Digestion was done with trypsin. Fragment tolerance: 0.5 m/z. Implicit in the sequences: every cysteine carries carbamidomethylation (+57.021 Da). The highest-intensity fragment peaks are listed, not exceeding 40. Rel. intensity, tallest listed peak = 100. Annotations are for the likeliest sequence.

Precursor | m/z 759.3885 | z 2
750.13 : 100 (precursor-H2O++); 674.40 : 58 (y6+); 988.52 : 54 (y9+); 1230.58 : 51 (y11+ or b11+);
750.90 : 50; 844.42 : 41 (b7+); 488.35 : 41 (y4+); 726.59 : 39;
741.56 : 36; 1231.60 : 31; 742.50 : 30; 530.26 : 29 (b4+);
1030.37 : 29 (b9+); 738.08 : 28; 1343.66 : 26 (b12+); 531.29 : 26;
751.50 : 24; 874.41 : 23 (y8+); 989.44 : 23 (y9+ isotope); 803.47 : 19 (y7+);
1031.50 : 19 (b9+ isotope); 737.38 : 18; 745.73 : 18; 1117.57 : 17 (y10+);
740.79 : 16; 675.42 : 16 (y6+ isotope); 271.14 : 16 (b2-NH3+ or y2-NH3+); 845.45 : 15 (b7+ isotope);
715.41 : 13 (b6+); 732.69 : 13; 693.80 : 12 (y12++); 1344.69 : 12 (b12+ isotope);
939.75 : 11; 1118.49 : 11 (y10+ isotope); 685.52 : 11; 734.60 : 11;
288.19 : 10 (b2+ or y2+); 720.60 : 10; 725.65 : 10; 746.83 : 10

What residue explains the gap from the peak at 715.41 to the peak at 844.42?
The gap equals 129.01 and corresponds to glutamate (E), which has a residue mass of 129.04.

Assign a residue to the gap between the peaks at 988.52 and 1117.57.
The residue mass of glutamate (E) is 129.04, which matches the gap of 129.05.

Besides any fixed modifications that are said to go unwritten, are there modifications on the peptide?
None.

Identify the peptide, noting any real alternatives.
1) MRIENAEGETVLR, 0.99

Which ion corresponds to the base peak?
The signal at m/z 750.13 is annotated precursor-H2O++: the whole peptide after loss of water.

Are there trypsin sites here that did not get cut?
missed=1; after R2.